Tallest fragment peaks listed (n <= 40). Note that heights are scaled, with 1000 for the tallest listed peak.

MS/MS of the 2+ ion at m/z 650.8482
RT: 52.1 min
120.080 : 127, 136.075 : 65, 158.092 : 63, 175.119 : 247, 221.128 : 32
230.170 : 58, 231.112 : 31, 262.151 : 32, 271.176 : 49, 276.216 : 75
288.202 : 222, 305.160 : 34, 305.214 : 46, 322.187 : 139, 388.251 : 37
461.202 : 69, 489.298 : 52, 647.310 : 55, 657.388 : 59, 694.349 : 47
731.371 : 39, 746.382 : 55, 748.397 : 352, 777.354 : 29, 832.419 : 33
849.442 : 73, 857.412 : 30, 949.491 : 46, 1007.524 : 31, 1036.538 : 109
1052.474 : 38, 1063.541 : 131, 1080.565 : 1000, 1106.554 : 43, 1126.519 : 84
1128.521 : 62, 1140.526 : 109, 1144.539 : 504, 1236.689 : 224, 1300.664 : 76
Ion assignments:
175.119	y1+ +R
288.202	y2+ +I
748.397	y6+
849.442	y7+ +T
158.092	y1-NH3+
271.176	y2-NH3+
731.371	y6-NH3+
832.419	y7-NH3+
489.298	b2-CH4SO+
657.388	b4-CH4SO+
949.491	b6-CH4SO+
461.202	internal-PAYE
136.075	imm Y
305.214	whole tag
Leading candidate: (+304.21)-M(+15.99)TPAYEIR [firm]
Mods: a TMTpro tag on the N-terminus and oxidation on M1
Formula: C51[13C]7H94N12[15N]2O17S
Theoretical neutral mass: 1299.6818 Da
Mass error: +0.1 ppm
Intensity explained: 31%
Order taken from the database: P3-E6

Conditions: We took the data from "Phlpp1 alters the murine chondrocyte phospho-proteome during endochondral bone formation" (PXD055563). Taxon: Mus musculus. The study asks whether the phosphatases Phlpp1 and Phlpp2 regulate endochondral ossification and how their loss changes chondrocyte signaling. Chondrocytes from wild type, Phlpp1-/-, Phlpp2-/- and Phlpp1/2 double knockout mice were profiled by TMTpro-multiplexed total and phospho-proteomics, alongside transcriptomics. Experimental condition: material: chondrocytes; extract: total protein (unenriched); fraction: 09. Digestion enzyme: trypsin. Measurements were performed with Orbitrap Fusion Lumos as the instrument.